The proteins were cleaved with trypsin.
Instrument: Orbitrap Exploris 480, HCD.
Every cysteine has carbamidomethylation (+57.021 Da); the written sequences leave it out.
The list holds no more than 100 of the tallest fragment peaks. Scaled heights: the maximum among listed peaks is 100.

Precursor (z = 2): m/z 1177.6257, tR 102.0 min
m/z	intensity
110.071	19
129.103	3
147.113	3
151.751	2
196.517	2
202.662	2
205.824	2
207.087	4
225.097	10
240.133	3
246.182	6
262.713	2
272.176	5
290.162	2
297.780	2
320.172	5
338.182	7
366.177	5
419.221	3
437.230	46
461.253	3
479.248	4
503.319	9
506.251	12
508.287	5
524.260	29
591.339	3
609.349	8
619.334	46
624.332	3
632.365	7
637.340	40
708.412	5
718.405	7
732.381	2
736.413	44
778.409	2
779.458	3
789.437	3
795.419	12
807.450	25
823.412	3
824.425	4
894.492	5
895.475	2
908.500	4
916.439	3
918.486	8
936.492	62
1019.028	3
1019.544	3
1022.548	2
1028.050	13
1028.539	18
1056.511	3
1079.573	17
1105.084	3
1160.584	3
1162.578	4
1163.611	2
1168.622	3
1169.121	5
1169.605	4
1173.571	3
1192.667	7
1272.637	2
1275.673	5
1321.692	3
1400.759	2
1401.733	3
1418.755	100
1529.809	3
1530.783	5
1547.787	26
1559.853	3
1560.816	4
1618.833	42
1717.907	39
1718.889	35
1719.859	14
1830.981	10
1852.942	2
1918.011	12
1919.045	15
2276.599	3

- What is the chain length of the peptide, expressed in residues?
  Residue count: 21.

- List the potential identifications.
  WIHSIVAEPEIGQVYEGTVVK
Estimated confidence: firm

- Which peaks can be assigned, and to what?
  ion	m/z
y13	1418.755
b8	936.492
b3	437.230
b5-H2O	619.334
b6	736.413
y15	1618.833
b5	637.340
y16	1717.907
b4	524.260
y14	1547.787
b7	807.450
imm(H)	110.071
y10	1079.573
y19 2+	1028.050
y7	795.419
b4-H2O	506.251
y18	1918.011
y17	1830.981
int. HS	225.097
y5	503.319
b8-H2O	918.486
a5	609.349
int. IHS	338.182
b6-H2O	718.405
y11	1192.667
y6	632.365
y2	246.182
b11	1275.673
y8	894.492
parent-NH3 2+	1169.121
a2	272.176
y14-NH3	1530.783
int. IHS-H2O	320.172
int. HS-H2O	207.087
b10	1162.578
a8	908.500
int. PEIGQV	624.332
y1-H2O	129.103
y1	147.113
b7-H2O	789.437
a7	779.458
parent-H2O 2+	1168.622
y13-NH3	1401.733
y19-H2O 2+	1019.028
y12	1321.692
y19-NH3 2+	1019.544
b3-H2O	419.221
y13-H2O	1400.759
y9	1022.548
y7-NH3	778.409

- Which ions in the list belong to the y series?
  y1, y2, y5, y6, y7, y8, y9, y10, y11, y12, y13, y14, y15, y16, y17, y18 and y19.

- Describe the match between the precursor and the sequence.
  That is an error of +2.1 ppm, since the calculated m/z is 1177.6232.

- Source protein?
  Polyribonucleotide nucleotidyltransferase (pnp, Q1MN44, Rhizobium johnstonii), residues 612 to 632; it is shared, with other genes numbering 1.

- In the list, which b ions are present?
  b3, b4, b5, b6, b7, b8, b10 and b11.